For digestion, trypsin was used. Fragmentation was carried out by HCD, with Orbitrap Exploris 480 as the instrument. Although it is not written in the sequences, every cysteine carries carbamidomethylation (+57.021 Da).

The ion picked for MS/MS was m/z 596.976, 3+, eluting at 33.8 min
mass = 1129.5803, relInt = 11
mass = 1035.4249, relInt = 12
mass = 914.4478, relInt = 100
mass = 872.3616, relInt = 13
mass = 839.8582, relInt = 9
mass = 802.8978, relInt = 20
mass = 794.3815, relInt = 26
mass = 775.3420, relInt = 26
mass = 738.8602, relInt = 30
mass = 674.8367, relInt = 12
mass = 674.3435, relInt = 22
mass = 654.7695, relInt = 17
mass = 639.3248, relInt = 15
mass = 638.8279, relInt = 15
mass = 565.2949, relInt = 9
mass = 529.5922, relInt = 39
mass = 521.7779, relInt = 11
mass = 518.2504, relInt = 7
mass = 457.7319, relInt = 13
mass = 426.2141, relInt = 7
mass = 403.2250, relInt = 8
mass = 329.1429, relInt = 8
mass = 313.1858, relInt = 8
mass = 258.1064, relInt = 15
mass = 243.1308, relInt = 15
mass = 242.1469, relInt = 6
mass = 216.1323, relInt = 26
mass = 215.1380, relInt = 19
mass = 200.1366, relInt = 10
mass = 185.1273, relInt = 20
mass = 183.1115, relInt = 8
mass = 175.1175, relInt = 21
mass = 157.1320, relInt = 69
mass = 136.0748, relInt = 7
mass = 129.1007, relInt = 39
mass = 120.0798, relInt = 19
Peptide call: AIQEAFSKPGELDIDR - high
PTMs: none
Calculated monoisotopic mass: 1787.9054 Da
Matched intensity: 72%
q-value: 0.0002
Precursor neutral mass: 1787.906 Da
Peak labels:
| m/z | ion |
|---|---|
| 914.4478 | y8 |
| 157.1320 | a2 |
| 738.8602 | y13 2+ |
| 794.3815 | y14-NH3 2+ |
| 216.1323 | SK internal |
| 674.3435 | y12 2+ |
| 175.1175 | y1 |
| 802.8978 | y14 2+ |
| 185.1273 | b2 |
| 120.0798 | Imm-F |
| 215.1380 | EL-CO internal |
| 639.3248 | y11 2+ 13C |
| 258.1064 | QE internal |
| 638.8279 | y11 2+ |
| 243.1308 | EL internal |
| 457.7319 | y8 2+ |
| 1129.5803 | y10 |
| 521.7779 | y9 2+ |
| 565.2949 | y10 2+ |
| 329.1429 | QEA internal |
| 313.1858 | b3 |
| 403.2250 | y3 |
| 518.2504 | y4 |
| 242.1469 | IQ internal |